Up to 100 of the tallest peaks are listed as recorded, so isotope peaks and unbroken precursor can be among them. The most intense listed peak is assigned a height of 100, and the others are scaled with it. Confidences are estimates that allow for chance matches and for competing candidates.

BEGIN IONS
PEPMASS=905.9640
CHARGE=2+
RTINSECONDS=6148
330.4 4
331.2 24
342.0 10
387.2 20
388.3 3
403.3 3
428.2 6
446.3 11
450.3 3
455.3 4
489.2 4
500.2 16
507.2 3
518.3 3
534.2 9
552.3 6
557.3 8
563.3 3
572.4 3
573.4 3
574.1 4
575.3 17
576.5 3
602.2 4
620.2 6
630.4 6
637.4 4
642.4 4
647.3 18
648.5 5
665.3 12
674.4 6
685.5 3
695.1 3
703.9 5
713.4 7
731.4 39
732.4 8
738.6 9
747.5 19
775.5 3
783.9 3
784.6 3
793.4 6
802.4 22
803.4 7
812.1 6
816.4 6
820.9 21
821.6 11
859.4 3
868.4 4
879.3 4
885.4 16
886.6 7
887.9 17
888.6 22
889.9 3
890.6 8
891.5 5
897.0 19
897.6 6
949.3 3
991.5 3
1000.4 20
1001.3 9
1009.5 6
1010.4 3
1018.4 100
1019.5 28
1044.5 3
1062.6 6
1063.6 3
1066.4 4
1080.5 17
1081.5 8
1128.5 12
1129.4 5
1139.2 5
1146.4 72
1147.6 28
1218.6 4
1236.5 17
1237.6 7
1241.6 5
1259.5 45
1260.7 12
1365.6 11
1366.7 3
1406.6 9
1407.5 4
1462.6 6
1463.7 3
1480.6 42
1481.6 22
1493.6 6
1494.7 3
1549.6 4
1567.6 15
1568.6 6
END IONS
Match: GLFSFLKDTAGVEDSPK
Assignment confidence: 0.99
PTMs: none
Molecular formula: C82H127N19O27
Monoisotopic mass: 1809.9149 Da
Precursor mass error: -0.8 ppm
Explained intensity: 77%
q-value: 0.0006
Neutral mass: 1809.913 Da
Fragment ions: 331.2: y_3+ | 446.3: y_4+ | 575.3: y_5+ | 674.4: y_6+ | 731.4: y_7+ | 802.4: y_8+ | 1018.4: y_10+ | 1146.4: y_11+ | 1259.5: y_12+ | 1406.6: y_13+ | 1493.6: y_14+ | 747.5: y_14++ | 820.9: y_15++ | 552.3: b_5+ | 665.3: b_6+ | 793.4: b_7+ | 1009.5: b_9+ | 1080.5: b_10+ | 1236.5: b_12+ | 1365.6: b_13+ | 1480.6: b_14+ | 1567.6: b_15+ | 428.2: y_4-H2O+ | 557.3: y_5-H2O+ | 885.4: y_9-H2O+ | 1000.4: y_10-H2O+ | 1128.5: y_11-H2O+ | 1241.6: y_12-H2O+ | 387.2: b_4-H2O+ | 534.2: b_5-H2O+ | 647.3: b_6-H2O+ | 991.5: b_9-H2O+ | 1062.6: b_10-H2O+ | 1218.6: b_12-H2O+ | 1462.6: b_14-H2O+ | 1549.6: b_15-H2O+ | 637.4: a_6+ | 897.0: precursor-H2O++ | 388.3: b_4-H2O+ 13C | 576.5: y_5+ 13C | 648.5: b_6-H2O+ 13C | 732.4: y_7+ 13C | 803.4: y_8+ 13C | 1001.3: y_10-H2O+ 13C | 1010.4: b_9+ 13C | 1019.5: y_10+ 13C | 1081.5: b_10+ 13C | 1147.6: y_11+ 13C | 1237.6: b_12+ 13C | 1260.7: y_12+ 13C | 1366.7: b_13+ 13C | 1407.5: y_13+ 13C | 1481.6: b_14+ 13C | 1494.7: y_14+ 13C | 1568.6: b_15+ 13C

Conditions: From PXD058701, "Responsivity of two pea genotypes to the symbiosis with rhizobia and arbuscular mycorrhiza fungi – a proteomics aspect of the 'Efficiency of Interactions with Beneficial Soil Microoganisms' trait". The sample comes from Lathyrus oleraceus. The study compares root proteome responses of a highly symbiotically responsive pea genotype (k-8274) and a low-responsive genotype (k-3358) grown in non-sterile soil. Plants were left uninoculated, given mineral nitrogen, inoculated with rhizobia, or co-inoculated with rhizobia and arbuscular mycorrhizal fungi, and roots were harvested after four weeks. This deposit holds only a subset of runs (control and rhizobia plus AMF). The sample: strain: k-3358 (low responsive); material: root; treatment: Rhizobium leguminosarum bv. viciae RCAM 1026 + arbuscular mycorrhizal fungi; time: 4 weeks growth; medium: non-sterile soil. Enzymatic digestion was performed using trypsin. Fragmentation was carried out by CID, with LTQ Orbitrap as the instrument. Fragment m/z values are accurate only to about 0.5.